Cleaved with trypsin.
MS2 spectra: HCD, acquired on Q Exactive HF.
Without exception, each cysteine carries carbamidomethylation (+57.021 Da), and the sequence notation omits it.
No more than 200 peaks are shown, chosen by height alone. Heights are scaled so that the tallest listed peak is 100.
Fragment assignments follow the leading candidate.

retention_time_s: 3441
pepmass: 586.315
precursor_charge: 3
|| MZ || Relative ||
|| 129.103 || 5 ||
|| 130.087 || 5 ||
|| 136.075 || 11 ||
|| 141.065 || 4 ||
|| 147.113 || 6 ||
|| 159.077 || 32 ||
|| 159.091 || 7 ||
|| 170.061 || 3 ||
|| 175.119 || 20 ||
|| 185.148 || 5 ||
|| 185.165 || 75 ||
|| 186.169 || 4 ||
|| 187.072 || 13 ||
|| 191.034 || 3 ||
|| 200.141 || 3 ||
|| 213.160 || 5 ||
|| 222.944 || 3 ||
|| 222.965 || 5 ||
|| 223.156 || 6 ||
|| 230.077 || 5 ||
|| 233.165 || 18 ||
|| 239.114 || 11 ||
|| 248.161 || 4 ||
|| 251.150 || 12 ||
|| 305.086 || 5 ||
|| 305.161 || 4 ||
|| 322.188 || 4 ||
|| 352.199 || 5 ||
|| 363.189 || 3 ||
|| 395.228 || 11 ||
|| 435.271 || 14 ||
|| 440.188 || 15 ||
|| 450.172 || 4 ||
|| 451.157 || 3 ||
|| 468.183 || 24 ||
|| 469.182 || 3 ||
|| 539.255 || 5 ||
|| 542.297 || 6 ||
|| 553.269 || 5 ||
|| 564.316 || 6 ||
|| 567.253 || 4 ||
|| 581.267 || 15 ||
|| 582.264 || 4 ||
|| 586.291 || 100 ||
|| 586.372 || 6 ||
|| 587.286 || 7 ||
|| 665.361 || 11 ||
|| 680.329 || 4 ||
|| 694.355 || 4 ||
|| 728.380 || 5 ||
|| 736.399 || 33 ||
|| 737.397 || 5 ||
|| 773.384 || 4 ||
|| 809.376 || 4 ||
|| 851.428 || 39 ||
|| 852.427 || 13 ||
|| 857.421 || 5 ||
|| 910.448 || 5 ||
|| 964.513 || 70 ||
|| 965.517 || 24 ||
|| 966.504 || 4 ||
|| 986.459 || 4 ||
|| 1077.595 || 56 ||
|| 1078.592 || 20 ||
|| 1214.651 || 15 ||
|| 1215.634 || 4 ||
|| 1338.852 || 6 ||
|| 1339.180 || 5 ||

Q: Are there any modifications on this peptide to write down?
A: None.

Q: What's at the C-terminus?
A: That is arginine (R).

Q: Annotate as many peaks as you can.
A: y(1) (175.119), y(2) (322.188), y(3) (435.271), y(4) (564.316), y(5) (665.361), y(6) (736.399), y(7) (851.428), y(8) (964.513), y(9) (1077.595), y(10) (1214.651), b(2) (213.160), b(6) (680.329), y(2)-NH3 (305.161), a(2) (185.165), int(HL-CO) (223.156), int(DN) (230.077), int(TH) (239.114), int(HL) (251.150), int(THL) (352.199), int(DNTH) (468.183), a(2) isotope (186.169), y(6) isotope (737.397), y(7) isotope (852.427), y(8) isotope (965.517), y(9) isotope (1078.592)

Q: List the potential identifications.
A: {"IVDNTHLLDATEIFR": "firm"}
Likely co-fragmented peptide: DAEEWFFTK/2 at m/z 586.77, with y(1) (147.113), b(2) (187.072), y(2) (248.161), y(3) (395.228), y(4) (542.297), y(5) (728.380), y(6) (857.421), y(7) (986.459)